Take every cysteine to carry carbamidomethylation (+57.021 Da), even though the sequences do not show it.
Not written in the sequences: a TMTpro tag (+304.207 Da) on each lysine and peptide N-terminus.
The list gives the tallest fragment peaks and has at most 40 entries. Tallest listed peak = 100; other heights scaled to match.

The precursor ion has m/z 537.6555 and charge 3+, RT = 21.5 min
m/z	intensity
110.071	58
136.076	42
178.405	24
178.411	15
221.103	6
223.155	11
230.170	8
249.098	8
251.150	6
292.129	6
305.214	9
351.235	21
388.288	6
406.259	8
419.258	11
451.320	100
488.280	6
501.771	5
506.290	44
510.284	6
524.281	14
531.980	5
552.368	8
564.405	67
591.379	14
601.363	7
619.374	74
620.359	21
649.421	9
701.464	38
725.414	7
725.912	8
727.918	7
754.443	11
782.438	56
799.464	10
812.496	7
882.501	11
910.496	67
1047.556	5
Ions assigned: 110.071 -> imm H; 136.076 -> imm Y; 223.155 -> int. HI-28; 251.150 -> int. HI; 292.129 -> int. YQ; 305.214 -> cleaved tag; 351.235 -> y3^2; 419.258 -> b1; 451.320 -> y1; 488.280 -> b2-18; 506.290 -> b2; 524.281 -> b6^2; 531.980 -> precursor-17^3; 564.405 -> y2; 591.379 -> a3; 601.363 -> b3-18; 619.374 -> b3; 701.464 -> y3; 754.443 -> a4; 782.438 -> b4; 812.496 -> y4-17; 882.501 -> a5; 910.496 -> b5; 1047.556 -> b6
Peptide matches: {"NSLYQHIK": "almost certain"}
Modifications: only the fixed ones | Precursor error: +0.6 ppm | Protein: GDNF-inducible zinc finger protein 1 (GZF1, Q9H116)

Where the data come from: Derived from Homo sapiens. The sample was digested using trypsin. Recorded with HCD fragmentation (instrument: Orbitrap Fusion Lumos).